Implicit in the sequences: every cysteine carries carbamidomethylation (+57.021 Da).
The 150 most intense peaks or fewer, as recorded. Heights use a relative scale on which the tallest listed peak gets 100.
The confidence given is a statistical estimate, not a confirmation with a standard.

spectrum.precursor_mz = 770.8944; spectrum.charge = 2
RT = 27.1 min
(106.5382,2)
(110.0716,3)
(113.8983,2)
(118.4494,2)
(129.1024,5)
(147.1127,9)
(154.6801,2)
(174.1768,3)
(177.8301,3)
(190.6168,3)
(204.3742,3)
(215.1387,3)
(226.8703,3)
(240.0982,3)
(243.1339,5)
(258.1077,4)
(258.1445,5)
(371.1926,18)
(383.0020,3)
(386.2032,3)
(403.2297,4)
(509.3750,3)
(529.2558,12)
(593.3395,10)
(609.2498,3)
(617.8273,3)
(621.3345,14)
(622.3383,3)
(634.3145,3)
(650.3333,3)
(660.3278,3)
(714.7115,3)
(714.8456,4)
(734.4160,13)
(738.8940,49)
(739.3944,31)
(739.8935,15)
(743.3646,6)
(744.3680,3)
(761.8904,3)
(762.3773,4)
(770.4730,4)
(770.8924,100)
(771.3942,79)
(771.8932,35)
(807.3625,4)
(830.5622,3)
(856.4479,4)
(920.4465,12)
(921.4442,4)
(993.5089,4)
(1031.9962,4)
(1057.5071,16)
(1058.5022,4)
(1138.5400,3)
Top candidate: LEQLHIM(ox)QEQQK, almost certain
Intensity explained: 90%
Cleavages seen: 8 of 11
Taxon: Homo sapiens
Measured neutral mass: 1539.774 Da
Order not fixed by the main ion series: L1-E2, Q8-E9
Peak identities: 110.0716 H immonium, 129.1024 y1-H2O, 147.1127 y1, 215.1387 a2, 240.0982 internal-EQ-H2O, 243.1339 b2, 258.1077 internal-EQ, 258.1445 y2-NH3, 371.1926 b3, 386.2032 y3-NH3, 403.2297 y3, 529.2558 y8 2+, 593.3395 a5, 621.3345 b5, 622.3383 b5 M+1, 660.3278 y5, 734.4160 b6, 738.8940 p-CH4SO 2+, 739.3944 p-CH4SO 2+ M+1, 739.8935 p-CH4SO 2+ M+2, 743.3646 y6-CH4SO, 744.3680 y6-CH4SO M+1, 761.8904 p-H2O 2+, 762.3773 p-NH3 2+, 770.8924 p 2+, 771.3942 p 2+ M+1, 771.8932 p 2+ M+2, 807.3625 y6, 856.4479 y7-CH4SO, 920.4465 y7, 921.4442 y7 M+1, 993.5089 y8-CH4SO, 1057.5071 y8, 1058.5022 y8 M+1, 1138.5400 b9

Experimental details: Organism of origin: Homo sapiens. Sample conditions: strain: A549; material: cells; treatment: TNF-alpha; extract: FLAG-TNF receptor complex pull-down, in-gel digestion; method: SILAC labelling; fraction: 3. The protein sample was treated with trypsin for digestion. Fragmentation = HCD.